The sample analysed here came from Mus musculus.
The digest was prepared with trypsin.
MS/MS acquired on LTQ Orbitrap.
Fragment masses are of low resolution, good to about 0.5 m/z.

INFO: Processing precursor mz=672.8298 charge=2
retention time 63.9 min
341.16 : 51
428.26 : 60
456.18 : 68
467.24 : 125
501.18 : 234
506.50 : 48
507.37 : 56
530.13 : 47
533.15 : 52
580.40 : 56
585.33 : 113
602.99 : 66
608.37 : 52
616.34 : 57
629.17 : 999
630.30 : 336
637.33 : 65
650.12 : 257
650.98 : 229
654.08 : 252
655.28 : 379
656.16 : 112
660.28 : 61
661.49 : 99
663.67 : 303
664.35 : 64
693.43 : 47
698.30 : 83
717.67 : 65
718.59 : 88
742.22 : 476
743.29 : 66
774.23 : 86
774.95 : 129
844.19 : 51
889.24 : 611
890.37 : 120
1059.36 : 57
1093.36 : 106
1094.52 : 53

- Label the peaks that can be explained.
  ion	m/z
y2	341.16
b5	456.18
y3	501.18
y8++	530.13
b6-H2O	585.33
y10++	616.34
y4	629.17
y4 M+1	630.30
p-H2O++	663.67
b7-H2O	698.30
y5	742.22
y5 M+1	743.29
b8	844.19
y6	889.24
y6 M+1	890.37
y8	1059.36

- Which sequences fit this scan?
  #1 LGDGLFLQC(cam)C(cam)R(+6) | 99%

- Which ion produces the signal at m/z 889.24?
  The peak at m/z 889.24 is y6: the last 6 residues (FLQCCR), charge 1+.

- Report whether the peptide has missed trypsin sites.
  Missed sites: 0.